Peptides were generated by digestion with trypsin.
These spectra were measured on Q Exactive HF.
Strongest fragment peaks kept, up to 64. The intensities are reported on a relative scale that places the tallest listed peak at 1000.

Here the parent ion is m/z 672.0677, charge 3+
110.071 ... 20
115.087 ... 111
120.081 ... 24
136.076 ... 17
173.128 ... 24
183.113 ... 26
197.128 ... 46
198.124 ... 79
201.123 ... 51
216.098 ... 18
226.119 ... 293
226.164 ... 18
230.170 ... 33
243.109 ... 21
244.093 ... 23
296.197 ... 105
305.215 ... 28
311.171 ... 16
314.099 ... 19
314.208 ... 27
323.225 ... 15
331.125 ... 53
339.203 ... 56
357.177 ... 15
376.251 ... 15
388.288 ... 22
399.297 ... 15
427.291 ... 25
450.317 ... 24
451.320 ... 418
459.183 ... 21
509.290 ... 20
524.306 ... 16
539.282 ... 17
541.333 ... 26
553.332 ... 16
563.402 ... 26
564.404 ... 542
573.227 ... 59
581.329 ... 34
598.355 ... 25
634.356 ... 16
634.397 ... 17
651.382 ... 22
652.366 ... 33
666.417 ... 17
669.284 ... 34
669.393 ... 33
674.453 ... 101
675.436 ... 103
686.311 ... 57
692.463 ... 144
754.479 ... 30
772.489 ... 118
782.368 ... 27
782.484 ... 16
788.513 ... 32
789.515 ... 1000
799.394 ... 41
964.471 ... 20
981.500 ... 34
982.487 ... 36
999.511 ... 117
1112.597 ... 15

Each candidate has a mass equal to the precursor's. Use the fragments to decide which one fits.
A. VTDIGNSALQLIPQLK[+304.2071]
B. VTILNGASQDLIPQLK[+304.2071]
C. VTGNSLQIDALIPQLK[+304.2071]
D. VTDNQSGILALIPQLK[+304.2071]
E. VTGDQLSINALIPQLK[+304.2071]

The peptide is VTILNGASQDLIPQLK[+304.2071] (B). b and y ions with a match: 8 for A, 13 for B, 8 for C, 8 for D and 8 for E.

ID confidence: 0.99
Annotated peaks: [(789.52, "y(4)"), (564.40, "y(2)"), (451.32, "y(1)"), (226.12, "int. PQ"), (692.46, "y(3)"), (772.49, "y(4)-NH3"), (999.51, "b(10)"), (296.20, "b(3)-H2O"), (675.44, "y(3)-NH3"), (674.45, "y(3)-H2O"), (198.12, "int. PQ-CO"), (339.20, "int. IPQ"), (331.13, "int. SQD"), (201.12, "b(2)"), (982.49, "b(10)-NH3"), (981.50, "b(10)-H2O"), (581.33, "b(6)-NH3"), (669.39, "b(7)"), (652.37, "b(7)-NH3"), (305.22, "intact tag"), (314.21, "b(3)"), (541.33, "b(5)"), (183.11, "b(2)-H2O"), (598.36, "b(6)"), (427.29, "b(4)"), (173.13, "a(2)"), (244.09, "int. QD"), (651.38, "b(7)-H2O"), (243.11, "int. NGA"), (226.16, "y(1)++"), (216.10, "int. SQ"), (524.31, "b(5)-NH3"), (357.18, "int. QDL"), (1112.60, "b(11)"), (399.30, "a(4)")]